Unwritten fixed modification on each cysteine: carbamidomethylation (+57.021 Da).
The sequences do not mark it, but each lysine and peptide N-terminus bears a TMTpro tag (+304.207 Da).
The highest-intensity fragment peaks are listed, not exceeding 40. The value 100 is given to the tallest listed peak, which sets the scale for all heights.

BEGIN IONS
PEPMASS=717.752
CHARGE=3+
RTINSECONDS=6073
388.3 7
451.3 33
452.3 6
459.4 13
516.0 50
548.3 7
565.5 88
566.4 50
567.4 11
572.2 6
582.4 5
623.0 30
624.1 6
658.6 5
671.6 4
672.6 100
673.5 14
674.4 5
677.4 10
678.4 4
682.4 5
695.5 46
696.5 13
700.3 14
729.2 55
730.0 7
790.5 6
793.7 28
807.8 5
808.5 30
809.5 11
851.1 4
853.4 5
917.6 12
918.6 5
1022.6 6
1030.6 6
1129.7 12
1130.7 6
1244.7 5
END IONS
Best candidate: LADELALVDVLEDK, probability 0.50; alternatively LADELALVDVIEDK, probability 0.50
These differ only by I and L, which have the same mass.
Neutral mass: 2150.234 Da
Peak annotations, assuming the first: 451.3 y_1, 452.3 y_1 isotope, 459.4 b_6 2+, 516.0 b_7 2+, 548.3 y_2-H2O, 565.5 b_8 2+, 566.4 y_2, 567.4 y_2 isotope, 623.0 b_9 2+, 672.6 b_10 2+, 677.4 y_3-H2O, 695.5 y_3, 696.5 y_3 isotope, 729.2 b_11 2+, 790.5 y_4-H2O, 793.7 b_12 2+, 808.5 y_4, 809.5 y_4 isotope, 851.1 b_13 2+, 917.6 b_6, 918.6 b_6 isotope, 1022.6 y_6, 1030.6 b_7, 1129.7 b_8, 1130.7 b_8 isotope, 1244.7 b_9

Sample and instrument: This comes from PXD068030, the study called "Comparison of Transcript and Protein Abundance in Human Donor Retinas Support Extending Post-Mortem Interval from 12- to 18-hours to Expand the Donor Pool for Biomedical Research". Sample source (organism): Homo sapiens. Recorded for this sample: material: retina (macular punch inferior to fovea); mixed in multiplex: post-mortem interval 12 h and 18 h, 7 donors; fraction: high pH fraction 22% acetonitrile. The peptides come from proteins digested with trypsin. Mass spectrometer: Orbitrap Eclipse. Fragmentation method: CID. Expect fragment mass errors of up to 0.5 m/z.